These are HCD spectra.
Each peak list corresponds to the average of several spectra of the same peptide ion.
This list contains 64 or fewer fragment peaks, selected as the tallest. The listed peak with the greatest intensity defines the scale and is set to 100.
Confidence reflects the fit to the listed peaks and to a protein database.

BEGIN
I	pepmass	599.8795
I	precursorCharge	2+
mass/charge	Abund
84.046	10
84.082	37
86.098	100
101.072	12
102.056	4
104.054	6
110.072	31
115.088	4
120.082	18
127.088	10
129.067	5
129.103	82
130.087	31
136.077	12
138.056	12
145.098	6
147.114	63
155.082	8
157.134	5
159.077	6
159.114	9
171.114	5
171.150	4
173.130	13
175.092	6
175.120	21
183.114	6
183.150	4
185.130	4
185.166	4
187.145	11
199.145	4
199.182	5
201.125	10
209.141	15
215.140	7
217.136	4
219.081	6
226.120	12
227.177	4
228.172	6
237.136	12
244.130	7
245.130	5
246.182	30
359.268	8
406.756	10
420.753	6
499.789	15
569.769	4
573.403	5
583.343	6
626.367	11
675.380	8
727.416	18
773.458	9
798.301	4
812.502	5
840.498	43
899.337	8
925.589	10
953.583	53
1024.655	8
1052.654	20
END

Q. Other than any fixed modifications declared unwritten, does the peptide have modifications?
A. Negative.

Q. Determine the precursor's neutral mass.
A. First m/z − 1.00728, then × 2: 1197.744 Da.

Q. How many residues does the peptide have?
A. It has 11 residues.

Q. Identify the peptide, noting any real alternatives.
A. IAGRIDTILVK [very strong, 99%]

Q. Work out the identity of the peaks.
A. 86.10 = L/I immonium | 129.10 = y1-H2O | 147.11 = y1 | 953.58 = b9 | 840.50 = b8 | 84.08 = K-NH3 immonium | 130.09 = y1-NH3 | 246.18 = y2 | 1052.65 = b10 | 727.42 = b7 | 101.07 = int. AG-CO | 626.37 = b6 | 187.15 = int. TI-CO | 925.59 = a9 | 1024.66 = a10 | 359.27 = y3 | 215.14 = int. TI | 420.75 = b8++ | 228.17 = y2-H2O | 129.07 = int. AG | 157.13 = a2 | 199.18 = int. IL-CO | 812.50 = a8 | 573.40 = y5 | 185.13 = b2 | 227.18 = int. IL

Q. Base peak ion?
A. The signal at m/z 86.098 is annotated L/I immonium: the immonium ion of leucine or isoleucine.

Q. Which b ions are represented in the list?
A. b2, b6, b7, b8, b9 and b10.

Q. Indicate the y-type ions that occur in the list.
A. y1, y2, y3 and y5.